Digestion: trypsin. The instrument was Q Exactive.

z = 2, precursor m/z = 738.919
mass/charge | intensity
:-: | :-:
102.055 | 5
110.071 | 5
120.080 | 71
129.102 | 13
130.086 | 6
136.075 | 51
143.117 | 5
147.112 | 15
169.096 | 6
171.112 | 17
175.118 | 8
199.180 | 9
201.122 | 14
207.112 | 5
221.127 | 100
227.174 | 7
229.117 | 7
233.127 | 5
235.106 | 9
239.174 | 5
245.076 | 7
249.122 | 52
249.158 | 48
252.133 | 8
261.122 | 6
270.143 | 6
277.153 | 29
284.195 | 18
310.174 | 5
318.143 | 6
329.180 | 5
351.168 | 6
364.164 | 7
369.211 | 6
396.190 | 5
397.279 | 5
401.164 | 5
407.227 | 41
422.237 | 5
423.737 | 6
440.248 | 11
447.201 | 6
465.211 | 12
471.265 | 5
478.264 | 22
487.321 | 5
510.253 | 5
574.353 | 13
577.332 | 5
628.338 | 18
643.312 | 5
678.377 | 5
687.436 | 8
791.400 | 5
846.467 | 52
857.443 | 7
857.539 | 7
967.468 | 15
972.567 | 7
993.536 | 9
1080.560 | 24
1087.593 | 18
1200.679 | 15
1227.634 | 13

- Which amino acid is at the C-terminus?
  K (lysine).

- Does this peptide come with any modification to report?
  No.

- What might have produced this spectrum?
  VALLITNIEFTDK (prob. 95%)

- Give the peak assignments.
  {"102.055": "imm(E)", "120.080": "imm(F)", "129.102": "y1-H2O+", "130.086": "y1-NH3+", "143.117": "a2+", "147.112": "y1+", "171.112": "b2+", "284.195": "b3+", "397.279": "b4+", "510.253": "y4+", "967.468": "y8+", "1080.560": "y9+"}
Looks chimeric with: TFFSFPATVAPYK (2+), giving b2+ 249.122, y2+ 310.174, b3+ 396.190, y3+ 407.227, y4+ 478.264, y5+ 577.332, y6+ 678.377, y8+ 846.467, y9+ 993.536, y11+ 1227.634